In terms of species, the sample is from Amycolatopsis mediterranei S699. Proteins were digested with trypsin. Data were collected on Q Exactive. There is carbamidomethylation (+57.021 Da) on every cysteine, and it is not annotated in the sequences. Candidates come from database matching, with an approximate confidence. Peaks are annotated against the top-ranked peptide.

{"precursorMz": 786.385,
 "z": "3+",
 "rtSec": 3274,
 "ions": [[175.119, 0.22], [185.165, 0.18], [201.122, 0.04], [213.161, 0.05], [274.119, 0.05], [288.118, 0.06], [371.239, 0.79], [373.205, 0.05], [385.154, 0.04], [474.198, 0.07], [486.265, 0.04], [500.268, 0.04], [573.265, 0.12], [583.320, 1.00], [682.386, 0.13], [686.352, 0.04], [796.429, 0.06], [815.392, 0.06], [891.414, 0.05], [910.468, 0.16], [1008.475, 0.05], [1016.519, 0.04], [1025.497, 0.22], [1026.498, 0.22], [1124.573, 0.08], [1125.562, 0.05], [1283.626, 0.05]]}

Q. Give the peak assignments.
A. y1 at 175.119, y3 at 371.239, y4 at 486.265, y5 at 583.320, y6 at 682.386, y7 at 796.429, y8 at 910.468, y9 at 1025.497, y10 at 1124.573, b2 at 274.119, b4 at 474.198, b5 at 573.265, b6 at 686.352, b7 at 815.392, y9-NH3 at 1008.475, b3-H2O at 385.154, int. VL-CO at 185.165, int. VL at 213.161, int. SEA at 288.118, y9 isotope at 1026.498

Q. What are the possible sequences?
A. WSEAVLELM(+15.99)SAVDNNVPDPVR, 99%

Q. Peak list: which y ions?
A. y1, y3, y4, y5, y6, y7, y8, y9 and y10.